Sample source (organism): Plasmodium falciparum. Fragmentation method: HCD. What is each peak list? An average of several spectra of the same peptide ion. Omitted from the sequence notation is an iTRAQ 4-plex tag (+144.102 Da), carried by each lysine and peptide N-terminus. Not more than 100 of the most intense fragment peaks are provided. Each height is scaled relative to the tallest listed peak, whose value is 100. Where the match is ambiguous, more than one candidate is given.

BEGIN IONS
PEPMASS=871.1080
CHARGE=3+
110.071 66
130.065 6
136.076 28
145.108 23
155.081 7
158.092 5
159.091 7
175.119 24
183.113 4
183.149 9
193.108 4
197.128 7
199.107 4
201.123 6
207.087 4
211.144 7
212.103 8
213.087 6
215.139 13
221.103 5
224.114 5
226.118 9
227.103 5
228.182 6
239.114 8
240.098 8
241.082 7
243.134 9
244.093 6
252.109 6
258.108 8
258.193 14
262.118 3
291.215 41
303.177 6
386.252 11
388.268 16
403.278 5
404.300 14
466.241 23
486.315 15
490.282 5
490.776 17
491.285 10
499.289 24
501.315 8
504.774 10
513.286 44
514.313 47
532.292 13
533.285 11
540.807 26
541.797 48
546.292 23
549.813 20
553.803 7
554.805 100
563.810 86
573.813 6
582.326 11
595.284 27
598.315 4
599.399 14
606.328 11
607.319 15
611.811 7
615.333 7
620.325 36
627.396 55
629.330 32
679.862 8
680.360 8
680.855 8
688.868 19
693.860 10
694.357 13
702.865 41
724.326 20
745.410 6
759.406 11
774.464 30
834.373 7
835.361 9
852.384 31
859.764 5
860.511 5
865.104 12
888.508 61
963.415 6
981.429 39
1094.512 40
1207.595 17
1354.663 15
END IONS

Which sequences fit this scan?
LQQLFNHTMFILEQEEYQR
Confidence in the match: 0.99
Close rivals: n/a

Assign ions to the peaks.
110.071 -> immonium H, 136.076 -> immonium Y, 145.108 -> intact tag, 158.092 -> y1-NH3, 175.119 -> y1, 215.139 -> internal LE-CO, 221.103 -> internal HT-H2O, 224.114 -> internal NH-CO, 239.114 -> internal HT, 240.098 -> internal EQ-H2O, 243.134 -> internal LE, 252.109 -> internal NH, 258.108 -> internal EQ, 258.193 -> b1, 262.118 -> internal FN, 303.177 -> y2, 386.252 -> b2, 466.241 -> y3, 486.315 -> a3, 504.774 -> b7-NH3^2, 513.286 -> b7^2, 514.313 -> b3, 554.805 -> b8-H2O^2, 563.810 -> b8^2, 595.284 -> y4, 599.399 -> a4, 620.325 -> b9-H2O^2, 627.396 -> b4, 629.330 -> b9^2, 693.860 -> b10-H2O^2, 694.357 -> b10-NH3^2, 702.865 -> b10^2, 724.326 -> y5, 759.406 -> b11^2, 774.464 -> b5, 834.373 -> y6-H2O, 835.361 -> y6-NH3, 852.384 -> y6, 860.511 -> a6, 865.104 -> precursor-H2O^3, 888.508 -> b6, 963.415 -> y7-H2O, 981.429 -> y7, 1094.512 -> y8, 1207.595 -> y9, 1354.663 -> y10